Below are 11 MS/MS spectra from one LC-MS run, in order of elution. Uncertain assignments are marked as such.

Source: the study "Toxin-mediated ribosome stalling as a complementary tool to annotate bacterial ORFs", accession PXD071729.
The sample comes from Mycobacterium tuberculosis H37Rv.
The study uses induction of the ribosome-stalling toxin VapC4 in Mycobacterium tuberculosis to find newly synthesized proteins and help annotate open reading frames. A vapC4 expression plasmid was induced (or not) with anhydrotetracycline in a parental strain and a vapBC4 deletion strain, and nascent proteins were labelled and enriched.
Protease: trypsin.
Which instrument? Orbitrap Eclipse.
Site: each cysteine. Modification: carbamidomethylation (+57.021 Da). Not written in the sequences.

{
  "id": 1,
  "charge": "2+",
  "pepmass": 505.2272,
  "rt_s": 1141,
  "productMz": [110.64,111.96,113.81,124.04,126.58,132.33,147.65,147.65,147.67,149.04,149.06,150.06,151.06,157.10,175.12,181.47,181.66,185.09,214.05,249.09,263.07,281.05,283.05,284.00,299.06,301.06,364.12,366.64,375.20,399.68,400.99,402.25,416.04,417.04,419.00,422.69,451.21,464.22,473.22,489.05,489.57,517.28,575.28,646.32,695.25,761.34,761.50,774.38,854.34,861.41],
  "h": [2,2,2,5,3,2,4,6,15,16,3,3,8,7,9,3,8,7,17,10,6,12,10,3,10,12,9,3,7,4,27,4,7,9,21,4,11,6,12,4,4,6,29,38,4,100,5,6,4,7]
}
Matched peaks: 175.12 (y1) | 402.25 (y3) | 422.69 (y7-NH3 2+) | 517.28 (y4) | 646.32 (y5) | 774.38 (y6) | 861.41 (y7)
Peptide: M(+15.99)SQEDQVR picked at isotope +1
Est. probability: 90%
Lower-ranked matches: n/a
Formula: C38H65N13O17S
Theoretical neutral mass: 1007.4342 Da

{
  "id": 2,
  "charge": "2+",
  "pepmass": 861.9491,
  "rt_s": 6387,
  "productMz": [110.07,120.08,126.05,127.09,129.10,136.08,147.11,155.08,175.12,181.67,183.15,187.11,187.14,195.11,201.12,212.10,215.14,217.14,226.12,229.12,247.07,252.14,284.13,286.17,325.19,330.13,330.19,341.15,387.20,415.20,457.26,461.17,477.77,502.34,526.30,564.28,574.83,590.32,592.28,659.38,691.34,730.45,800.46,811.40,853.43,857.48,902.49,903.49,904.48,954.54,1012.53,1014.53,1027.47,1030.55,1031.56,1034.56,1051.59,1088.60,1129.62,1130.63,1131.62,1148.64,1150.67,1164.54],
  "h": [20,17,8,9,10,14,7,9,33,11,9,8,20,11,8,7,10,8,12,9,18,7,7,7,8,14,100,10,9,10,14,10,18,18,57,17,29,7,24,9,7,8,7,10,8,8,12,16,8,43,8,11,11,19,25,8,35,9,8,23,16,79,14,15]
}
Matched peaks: 175.12 (y1) | 247.07 (b2) | 252.14 (internal PPG) | 330.13 (internal DVD) | 461.17 (b4) | 477.77 (y10 2+) | 526.30 (y11 2+) | 574.83 (y12 2+) | 590.32 (y6) | 800.46 (y8) | 857.48 (y9) | 954.54 (y10) | 1034.56 (y11-NH3) | 1051.59 (y11) | 1130.63 (y12-H2O) | 1131.62 (y12-NH3) | 1148.64 (y12)
Peptide: MDVDLPPPGPLTSGGLR picked at isotope +1
Est. probability: 99%
Lower-ranked matches: n/a
Formula: C75H124N20O24S
Theoretical neutral mass: 1720.8818 Da

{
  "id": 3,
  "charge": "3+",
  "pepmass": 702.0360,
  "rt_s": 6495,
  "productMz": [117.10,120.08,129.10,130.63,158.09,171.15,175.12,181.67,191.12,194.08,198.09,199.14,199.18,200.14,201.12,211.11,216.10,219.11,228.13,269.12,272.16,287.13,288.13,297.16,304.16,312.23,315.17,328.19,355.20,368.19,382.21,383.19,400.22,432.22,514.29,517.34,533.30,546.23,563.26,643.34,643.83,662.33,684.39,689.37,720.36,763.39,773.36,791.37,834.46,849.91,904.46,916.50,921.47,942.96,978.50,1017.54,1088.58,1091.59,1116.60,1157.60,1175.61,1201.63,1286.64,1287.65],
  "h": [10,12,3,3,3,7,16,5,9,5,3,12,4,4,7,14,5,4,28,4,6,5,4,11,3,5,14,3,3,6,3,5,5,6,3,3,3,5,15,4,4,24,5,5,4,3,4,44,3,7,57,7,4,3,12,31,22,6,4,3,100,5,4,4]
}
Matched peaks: -
Peptide: unknown

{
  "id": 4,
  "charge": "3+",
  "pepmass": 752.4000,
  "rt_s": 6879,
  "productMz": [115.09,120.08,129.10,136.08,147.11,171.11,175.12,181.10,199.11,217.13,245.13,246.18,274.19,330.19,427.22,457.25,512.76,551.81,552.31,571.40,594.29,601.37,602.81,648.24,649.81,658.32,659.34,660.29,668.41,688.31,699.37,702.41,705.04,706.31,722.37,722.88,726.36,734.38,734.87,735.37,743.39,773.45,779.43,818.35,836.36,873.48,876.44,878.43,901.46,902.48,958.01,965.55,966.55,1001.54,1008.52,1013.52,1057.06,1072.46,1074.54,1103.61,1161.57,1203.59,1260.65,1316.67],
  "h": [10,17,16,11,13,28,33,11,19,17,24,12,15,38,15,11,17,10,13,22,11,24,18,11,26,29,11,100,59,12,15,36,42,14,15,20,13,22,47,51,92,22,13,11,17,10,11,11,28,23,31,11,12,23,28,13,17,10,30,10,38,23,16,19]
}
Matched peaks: 115.09 (a2) | 129.10 (y1-H2O) | 147.11 (y1) | 246.18 (y2) | 427.22 (internal PTLD) | 601.37 (y6) | 702.41 (y7) | 705.04 (y20 3+) | 722.88 (y14 2+) | 773.45 (y8) | 779.43 (y15 2+) | 901.46 (y17 2+) | 958.01 (y18 2+) | 1008.52 (y19 2+) | 1057.06 (y20 2+) | 1074.54 (y11) | 1203.59 (y12) | 1316.67 (y13)
Peptide: AAPTLDELKLEGDEATGANIVK
Est. probability: 99%
Lower-ranked matches: n/a
Formula: C97H163N25O36
Theoretical neutral mass: 2254.1693 Da

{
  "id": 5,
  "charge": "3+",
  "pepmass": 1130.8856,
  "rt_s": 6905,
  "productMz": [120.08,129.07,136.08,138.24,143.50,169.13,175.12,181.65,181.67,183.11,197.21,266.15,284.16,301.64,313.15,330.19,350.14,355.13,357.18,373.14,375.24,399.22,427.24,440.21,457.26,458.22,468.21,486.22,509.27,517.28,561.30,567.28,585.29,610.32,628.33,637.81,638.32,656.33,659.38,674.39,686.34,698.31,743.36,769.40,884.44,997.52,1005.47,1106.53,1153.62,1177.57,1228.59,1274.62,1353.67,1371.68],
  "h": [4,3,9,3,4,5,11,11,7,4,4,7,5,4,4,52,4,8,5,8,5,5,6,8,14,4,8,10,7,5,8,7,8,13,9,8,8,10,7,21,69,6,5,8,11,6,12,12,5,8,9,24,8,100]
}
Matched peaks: 129.07 (internal GA) | 136.08 (immonium Y) | 175.12 (y1) | 266.15 (internal PPA) | 284.16 (internal PVS) | 355.13 (b4-H2O) | 373.14 (b4) | 375.24 (y3) | 399.22 (internal ADIV) | 458.22 (a5) | 468.21 (b5-H2O) | 486.22 (b5) | 561.30 (y5) | 567.28 (b6-H2O) | 585.29 (b6) | 628.33 (a7) | 637.81 (y12 2+) | 638.32 (b7-H2O) | 656.33 (b7) | 674.39 (y6) | 686.34 (y13 2+) | 769.40 (b8) | 884.44 (b9) | 997.52 (b10) | 1005.47 (y9) | 1106.53 (y10) | 1177.57 (y11) | 1228.59 (b12) | 1274.62 (y12) | 1353.67 (y13-H2O) | 1371.68 (y13)
Peptide: EGADIVALDICAPVSGSVTYPPATSEDLGETVR picked at isotope +1
Est. probability: 99%
Lower-ranked matches: n/a
Formula: C145H233N37O54S
Theoretical neutral mass: 3388.6344 Da

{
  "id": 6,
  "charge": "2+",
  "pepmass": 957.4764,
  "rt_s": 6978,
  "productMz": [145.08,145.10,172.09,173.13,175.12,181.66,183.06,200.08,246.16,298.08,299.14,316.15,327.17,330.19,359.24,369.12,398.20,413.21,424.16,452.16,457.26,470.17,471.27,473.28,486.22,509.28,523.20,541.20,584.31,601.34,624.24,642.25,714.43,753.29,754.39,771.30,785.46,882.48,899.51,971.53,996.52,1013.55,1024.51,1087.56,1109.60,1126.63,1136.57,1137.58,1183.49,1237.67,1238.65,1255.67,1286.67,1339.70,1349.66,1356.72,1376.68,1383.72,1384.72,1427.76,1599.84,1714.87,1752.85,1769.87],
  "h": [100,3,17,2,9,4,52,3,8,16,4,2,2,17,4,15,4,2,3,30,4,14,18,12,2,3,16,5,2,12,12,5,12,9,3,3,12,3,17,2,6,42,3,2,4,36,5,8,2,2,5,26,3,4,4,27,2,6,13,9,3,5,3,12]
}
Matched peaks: -
Peptide: unidentified

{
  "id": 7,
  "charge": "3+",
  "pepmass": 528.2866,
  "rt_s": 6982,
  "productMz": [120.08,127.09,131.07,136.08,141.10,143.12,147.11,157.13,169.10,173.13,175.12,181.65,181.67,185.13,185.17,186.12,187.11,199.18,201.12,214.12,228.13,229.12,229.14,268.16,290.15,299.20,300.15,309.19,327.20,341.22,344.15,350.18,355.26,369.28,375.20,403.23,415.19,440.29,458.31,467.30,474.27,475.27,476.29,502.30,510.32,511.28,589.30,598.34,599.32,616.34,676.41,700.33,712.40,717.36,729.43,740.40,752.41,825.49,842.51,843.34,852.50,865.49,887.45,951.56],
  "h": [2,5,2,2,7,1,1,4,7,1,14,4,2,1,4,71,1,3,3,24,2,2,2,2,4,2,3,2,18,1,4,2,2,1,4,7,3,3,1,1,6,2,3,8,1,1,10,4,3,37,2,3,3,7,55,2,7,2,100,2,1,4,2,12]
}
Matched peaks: 175.12 (y1) | 350.18 (y6-H2O 2+) | 375.20 (y3) | 467.30 (b4) | 474.27 (y4) | 589.30 (y5) | 598.34 (b5) | 700.33 (y6-NH3) | 717.36 (y6) | 752.41 (b7) | 865.49 (b8)
Peptide: KPIQMPGLQDVAER picked at isotope +1
Est. probability: 90%
Lower-ranked matches: n/a
Formula: C68H116N20O21S
Theoretical neutral mass: 1580.8345 Da

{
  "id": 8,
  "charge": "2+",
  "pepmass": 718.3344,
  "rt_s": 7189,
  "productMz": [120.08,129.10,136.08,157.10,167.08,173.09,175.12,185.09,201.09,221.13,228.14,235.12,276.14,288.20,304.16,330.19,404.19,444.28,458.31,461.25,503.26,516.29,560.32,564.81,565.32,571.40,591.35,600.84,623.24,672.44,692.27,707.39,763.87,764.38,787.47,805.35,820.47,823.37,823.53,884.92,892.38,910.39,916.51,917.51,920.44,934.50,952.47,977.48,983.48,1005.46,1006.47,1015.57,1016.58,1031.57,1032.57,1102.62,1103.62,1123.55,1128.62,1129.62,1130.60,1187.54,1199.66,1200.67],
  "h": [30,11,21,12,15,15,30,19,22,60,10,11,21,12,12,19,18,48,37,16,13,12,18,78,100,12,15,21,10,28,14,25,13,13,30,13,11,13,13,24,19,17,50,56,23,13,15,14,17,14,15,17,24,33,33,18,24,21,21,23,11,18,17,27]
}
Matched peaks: 120.08 (immonium F) | 129.10 (y1-H2O) | 221.13 (a2) | 444.28 (y4) | 591.35 (y5) | 983.48 (y8) | 1123.55 (y10-CH4SO) | 1187.54 (y10)
Peptide: TFGM(+15.99)DSW(+3.99)FPSLK
Est. probability: 40%
Lower-ranked matches: something unlisted (prob. 60%)

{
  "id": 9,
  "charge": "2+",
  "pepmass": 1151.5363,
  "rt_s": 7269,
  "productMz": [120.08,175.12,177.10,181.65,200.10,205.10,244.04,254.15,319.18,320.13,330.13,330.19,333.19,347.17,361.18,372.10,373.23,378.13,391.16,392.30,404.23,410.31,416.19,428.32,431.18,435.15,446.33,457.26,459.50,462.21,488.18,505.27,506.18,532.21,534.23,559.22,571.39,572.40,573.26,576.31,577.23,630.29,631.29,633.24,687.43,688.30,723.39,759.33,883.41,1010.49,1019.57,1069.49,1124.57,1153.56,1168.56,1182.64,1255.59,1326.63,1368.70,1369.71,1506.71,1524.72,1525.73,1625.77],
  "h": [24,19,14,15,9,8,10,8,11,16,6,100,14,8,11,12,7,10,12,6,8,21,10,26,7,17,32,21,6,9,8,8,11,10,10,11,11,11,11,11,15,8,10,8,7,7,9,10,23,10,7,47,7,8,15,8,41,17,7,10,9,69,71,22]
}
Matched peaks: 120.08 (immonium F) | 175.12 (y1) | 200.10 (b3) | 319.18 (a4) | 320.13 (internal GFD) | 330.13 (internal DDV) | 333.19 (y3) | 347.17 (b4) | 378.13 (internal FDD) | 391.16 (internal AGFD) | 404.23 (y4) | 431.18 (internal DDVT) | 435.15 (internal GFDD) | 462.21 (b5) | 505.27 (y5) | 559.22 (b6-H2O) | 576.31 (y6) | 577.23 (b6) | 723.39 (y7) | 759.33 (b8-H2O) | 883.41 (y8) | 1069.49 (y9) | 1168.56 (y10) | 1255.59 (y11) | 1326.63 (y12) | 1506.71 (y14-H2O) | 1524.72 (y14) | 1525.73 (y14 isotope) | 1625.77 (y15)
Peptide: AAGFDDVTPTASVWCFATASAR picked at isotope +1
Est. probability: 99%
Lower-ranked matches: n/a
Formula: C101H149N27O33S
Theoretical neutral mass: 2300.0532 Da

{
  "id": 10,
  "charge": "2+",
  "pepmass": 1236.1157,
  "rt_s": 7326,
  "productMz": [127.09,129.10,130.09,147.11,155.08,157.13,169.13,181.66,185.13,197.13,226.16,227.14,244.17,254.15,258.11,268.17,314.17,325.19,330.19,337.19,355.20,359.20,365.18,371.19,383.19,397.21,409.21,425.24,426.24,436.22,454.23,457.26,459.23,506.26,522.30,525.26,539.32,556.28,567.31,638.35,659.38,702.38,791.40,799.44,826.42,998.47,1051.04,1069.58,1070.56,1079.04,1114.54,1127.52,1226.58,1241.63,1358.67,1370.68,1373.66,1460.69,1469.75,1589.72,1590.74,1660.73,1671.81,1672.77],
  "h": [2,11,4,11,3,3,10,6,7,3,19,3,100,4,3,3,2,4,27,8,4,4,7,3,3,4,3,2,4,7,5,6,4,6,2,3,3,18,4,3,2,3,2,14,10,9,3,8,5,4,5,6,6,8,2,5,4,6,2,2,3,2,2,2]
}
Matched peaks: 127.09 (internal GP-CO) | 129.10 (y1-H2O) | 130.09 (y1-NH3) | 147.11 (y1) | 155.08 (internal GP) | 157.13 (a2) | 169.13 (internal PV-CO) | 185.13 (b2) | 197.13 (internal PV) | 226.16 (y2-H2O) | 227.14 (y2-NH3) | 244.17 (y2) | 254.15 (internal GPV) | 258.11 (internal AEG) | 268.17 (internal PVA) | 314.17 (b3) | 325.19 (internal GPVA) | 359.20 (y3) | 371.19 (b4) | 383.19 (internal EGPV) | 397.21 (internal PVAE) | 459.23 (internal PVFD) | 506.26 (y4) | 539.32 (a6) | 556.28 (internal PPVFD) | 567.31 (b6) | 638.35 (b7) | 702.38 (y6) | 799.44 (y7) | 1069.58 (y9) | 1079.04 (y20 2+) | 1241.63 (y11) | 1370.68 (y12) | 1469.75 (y13) | 1671.81 (b16)
Peptide: LAEGPVAESFVEGDRNPPVFDPK picked at isotope +1
Est. probability: 99%
Lower-ranked matches: n/a
Formula: C111H168N28O36
Theoretical neutral mass: 2469.2176 Da

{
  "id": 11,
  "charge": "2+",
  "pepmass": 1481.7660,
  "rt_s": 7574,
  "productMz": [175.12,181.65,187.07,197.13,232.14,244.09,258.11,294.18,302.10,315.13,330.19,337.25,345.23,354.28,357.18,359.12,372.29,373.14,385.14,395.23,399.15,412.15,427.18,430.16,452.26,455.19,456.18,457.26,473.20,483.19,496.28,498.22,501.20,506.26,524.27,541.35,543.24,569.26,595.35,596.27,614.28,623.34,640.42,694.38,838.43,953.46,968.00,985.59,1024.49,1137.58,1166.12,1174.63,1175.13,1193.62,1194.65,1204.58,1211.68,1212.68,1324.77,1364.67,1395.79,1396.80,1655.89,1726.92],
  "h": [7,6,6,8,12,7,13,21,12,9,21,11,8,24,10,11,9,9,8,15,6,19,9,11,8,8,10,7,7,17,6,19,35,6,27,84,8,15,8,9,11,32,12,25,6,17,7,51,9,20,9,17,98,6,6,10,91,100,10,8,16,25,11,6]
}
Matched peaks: 175.12 (y1) | 232.14 (y2) | 244.09 (b3) | 258.11 (internal DAA) | 294.18 (internal PPV) | 302.10 (internal ADD) | 345.23 (y3) | 357.18 (internal EVAG) | 359.12 (b4) | 373.14 (internal ADDA) | 395.23 (internal PPVT) | 412.15 (b5-H2O) | 430.16 (b5) | 473.20 (a6) | 483.19 (b6-H2O) | 501.20 (b6) | 524.27 (internal PPVTE) | 541.35 (y5) | 596.27 (b7-H2O) | 614.28 (b7) | 623.34 (internal PPVTEV) | 640.42 (y6) | 985.59 (y9) | 1166.12 (y23-NH3 2+) | 1174.63 (y23 2+) | 1175.13 (y23 2+ isotope) | 1194.65 (y11-NH3) | 1211.68 (y11) | 1212.68 (y11 isotope) | 1324.77 (y12) | 1364.67 (b15) | 1395.79 (y13) | 1396.80 (y13 isotope)
Peptide: GADDAALPPVTEVAGSDALPEPTFVPVLGR picked at isotope +1
Est. probability: 99%
Lower-ranked matches: n/a
Formula: C132H209N33O44
Theoretical neutral mass: 2960.5131 Da